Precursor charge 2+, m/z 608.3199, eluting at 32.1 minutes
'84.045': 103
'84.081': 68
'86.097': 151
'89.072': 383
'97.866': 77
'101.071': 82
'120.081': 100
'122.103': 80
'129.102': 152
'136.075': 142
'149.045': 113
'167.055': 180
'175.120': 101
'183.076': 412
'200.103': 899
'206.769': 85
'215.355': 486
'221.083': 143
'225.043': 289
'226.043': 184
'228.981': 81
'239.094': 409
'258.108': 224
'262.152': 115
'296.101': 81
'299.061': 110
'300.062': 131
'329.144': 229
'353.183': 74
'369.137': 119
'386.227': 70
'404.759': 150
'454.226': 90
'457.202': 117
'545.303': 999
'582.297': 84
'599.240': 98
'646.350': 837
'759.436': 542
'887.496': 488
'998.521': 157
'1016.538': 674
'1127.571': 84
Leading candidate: AQEQLTPSVSR
Probability: 0.99
Elemental formula: C50H86N16O19
Monoisotopic mass: 1214.6255 Da
Error: -0.2 ppm
From protein: Peroxisomal ATPase PEX6 (PEX6, P33760)
Location: 1004-1014
Precursor neutral mass: 1214.625 Da
Order not fixed by the main ion series: A1-Q2, P7-V9
Labelled peaks: 175.120 y1 +R; 262.152 y2 +S; 545.303 y5 +PSV; 646.350 y6 +T; 759.436 y7 +L; 887.496 y8 +Q; 1016.538 y9 +E; 200.103 b2 +AQ; 329.144 b3 +E; 457.202 b4 +Q; 998.521 y9-H2O; 1127.571 y10-NH3; 183.076 b2-NH3; 258.108 internal QE; 84.045 imm E-H2O; 86.097 imm L/I; 101.071 imm Q

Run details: This one is from Saccharomyces cerevisiae. Sample details: strain: VBD2070; material: meiotic cells; genotype: ndt80 deletion, Exo1-TAP, inducible CDC5; treatment: CDC5 induction; time: 8 h 15 min in meiosis (1 h 15 min after CDC5 induction); medium: sporulation medium; extract: Exo1-TAP pull-down, excised gel band. Digested with trypsin. Fragment spectra were generated by HCD and measured on Q Exactive HF-X.